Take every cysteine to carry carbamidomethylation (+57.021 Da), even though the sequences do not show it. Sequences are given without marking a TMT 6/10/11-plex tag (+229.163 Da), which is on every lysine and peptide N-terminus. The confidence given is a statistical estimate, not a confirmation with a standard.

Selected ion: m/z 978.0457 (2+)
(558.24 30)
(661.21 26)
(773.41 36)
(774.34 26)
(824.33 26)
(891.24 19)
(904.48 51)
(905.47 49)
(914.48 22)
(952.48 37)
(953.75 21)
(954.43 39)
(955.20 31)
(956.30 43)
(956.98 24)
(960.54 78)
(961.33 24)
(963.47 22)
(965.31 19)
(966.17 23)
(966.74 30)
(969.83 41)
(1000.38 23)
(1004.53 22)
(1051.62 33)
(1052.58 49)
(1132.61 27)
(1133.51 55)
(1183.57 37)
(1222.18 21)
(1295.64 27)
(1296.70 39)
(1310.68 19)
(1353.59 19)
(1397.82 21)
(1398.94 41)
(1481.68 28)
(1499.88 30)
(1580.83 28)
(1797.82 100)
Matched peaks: y6 = 952.48 | y7 = 1051.62 | y9 = 1310.68 | y10 = 1397.82 | b3 = 558.24 | b5 = 773.41 | b6 = 904.48 | b8 = 1132.61 | b9 = 1295.64 | y11-NH3 = 1481.68 | parent-NH3(2+) = 969.83
Peptide: NLTSQMVEYGQVK
How sure: 0.99
PTMs: only the fixed ones | Theoretical neutral mass: 1954.0599 Da | Precursor mass error: +8.6 ppm | Bonds covered: 7 of 12 | Protein: Periplasmic serine endoprotease DegP (degP, P0C0V1)

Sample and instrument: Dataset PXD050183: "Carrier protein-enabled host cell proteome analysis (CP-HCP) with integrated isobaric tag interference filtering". The sample is from Escherichia coli. Conditions of this sample: strain: DH5-alpha; material: cell lysate digest; medium: LB broth. Proteins were cut into peptides with trypsin. For these measurements the instrument was Orbitrap Fusion and fragmentation was done by CID. Expect fragment mass errors of up to 0.5 m/z.